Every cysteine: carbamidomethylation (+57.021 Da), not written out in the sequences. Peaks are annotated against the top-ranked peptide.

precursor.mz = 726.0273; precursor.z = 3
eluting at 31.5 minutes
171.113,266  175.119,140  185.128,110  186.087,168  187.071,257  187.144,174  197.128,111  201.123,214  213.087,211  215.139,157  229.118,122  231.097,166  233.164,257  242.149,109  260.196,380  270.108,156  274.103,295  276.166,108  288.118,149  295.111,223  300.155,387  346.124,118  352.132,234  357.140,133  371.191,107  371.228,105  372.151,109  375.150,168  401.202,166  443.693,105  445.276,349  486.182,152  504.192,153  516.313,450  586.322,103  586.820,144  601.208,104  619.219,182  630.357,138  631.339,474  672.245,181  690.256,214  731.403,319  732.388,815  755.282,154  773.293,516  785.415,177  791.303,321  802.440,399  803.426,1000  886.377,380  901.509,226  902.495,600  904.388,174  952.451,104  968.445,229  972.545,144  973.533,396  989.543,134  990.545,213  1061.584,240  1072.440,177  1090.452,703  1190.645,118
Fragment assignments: 171.113 -> internal AV, 185.128 -> internal IA, 186.087 -> internal GQ, 187.071 -> internal GE, 187.144 -> internal TI-CO, 197.128 -> internal TI-H2O, 201.123 -> internal DI-CO, 213.087 -> internal ET-H2O, 215.139 -> internal TI, 229.118 -> internal DI, 231.097 -> internal ET, 242.149 -> internal QI, 260.196 -> y2, 270.108 -> internal GET-H2O, 274.103 -> b3, 288.118 -> internal GET, 300.155 -> internal IAD, 346.124 -> internal TED, 357.140 -> b4-H2O, 371.191 -> internal ADIA, 371.228 -> y3-NH3, 372.151 -> internal N[+0.9840]AGQ, 375.150 -> b4, 401.202 -> internal DATI, 445.276 -> y4, 486.182 -> b5-H2O, 504.192 -> b5, 516.313 -> y5, 601.208 -> b6-H2O, 619.219 -> b6, 631.339 -> y6, 672.245 -> b7-H2O, 690.256 -> b7, 732.388 -> y7, 773.293 -> b8-H2O, 785.415 -> y8-H2O, 791.303 -> b8, 803.426 -> y8, 886.377 -> b9-H2O, 902.495 -> y9, 904.388 -> b9, 973.533 -> y10, 1072.440 -> b11-H2O, 1090.452 -> b11
Shortlist:
#1 SGETEDATIADIAVATN[+0.9840]AGQIK 0.98
Formula: C90H150N24O38; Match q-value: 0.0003; Protein: Enolase (eno, A3DBQ5); Organism: Acetivibrio thermocellus; Precursor neutral mass: 2175.060 Da; Order not fixed by the main ion series: S1-E3, A10-D11, G19-Q20, I21-K22

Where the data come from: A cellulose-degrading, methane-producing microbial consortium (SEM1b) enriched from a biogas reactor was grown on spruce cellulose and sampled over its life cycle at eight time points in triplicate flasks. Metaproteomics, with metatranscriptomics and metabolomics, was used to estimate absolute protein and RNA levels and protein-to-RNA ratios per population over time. Sample conditions: organism: SEM1b microbial consortium (Ruminiclostridium thermocellum, Coprothermobacter proteolyticus, Methanothermobacter thermautotrophicus and others); material: cells from culture; medium: spruce cellulose medium; time: 18 h. Digestion protease: trypsin. Run on Q Exactive, fragmented with HCD.